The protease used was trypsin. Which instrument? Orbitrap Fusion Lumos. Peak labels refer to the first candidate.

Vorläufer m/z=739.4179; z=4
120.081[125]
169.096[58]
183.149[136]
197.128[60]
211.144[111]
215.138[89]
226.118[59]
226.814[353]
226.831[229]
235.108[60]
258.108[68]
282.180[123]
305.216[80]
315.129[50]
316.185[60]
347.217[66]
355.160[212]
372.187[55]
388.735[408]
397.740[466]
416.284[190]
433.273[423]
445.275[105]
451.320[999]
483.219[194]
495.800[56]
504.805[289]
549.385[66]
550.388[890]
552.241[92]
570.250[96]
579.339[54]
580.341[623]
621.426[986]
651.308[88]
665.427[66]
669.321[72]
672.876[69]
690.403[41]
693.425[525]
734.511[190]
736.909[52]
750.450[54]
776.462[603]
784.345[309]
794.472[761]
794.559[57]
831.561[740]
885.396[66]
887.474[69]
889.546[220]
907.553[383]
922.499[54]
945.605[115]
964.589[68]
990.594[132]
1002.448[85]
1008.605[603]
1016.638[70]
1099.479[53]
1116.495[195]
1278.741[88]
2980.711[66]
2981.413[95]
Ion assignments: 451.32: y1, 550.39: y2, 621.43: y3, 734.51: y4, 831.56: y5, 416.28: y5 2+, 945.61: y6, 1016.64: y7, 1278.74: y9, 433.27: b1, 580.34: b2, 693.43: b3, 794.47: b4, 907.55: b5, 1008.61: b6, 776.46: b4-H2O, 889.55: b5-H2O, 990.59: b6-H2O, 665.43: a3, 169.10: internal PA, 183.15: internal PL-CO, 197.13: internal LT-H2O, 211.14: internal PL, 215.14: internal LT, 226.12: internal PAG, 258.11: internal EQ, 282.18: internal PLA, 315.13: internal GEQ, 316.19: internal TLT, 355.16: internal PAGE, 483.22: internal PAGEQ, 570.25: internal PAGEQS, 120.08: F immonium, 305.22: tag ion
Peptide call: (+304.21)-QFLTLTPAGEQSVDFANPLAVK(+304.21)
How sure: high, 99%
Theoretical neutral mass: 2953.6410 Da
Precursor error: +0.5 ppm
Matched intensity: 73%
Bonds covered: 14 of 21
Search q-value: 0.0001
Stretches of unproven order: P7-V13, D14-F15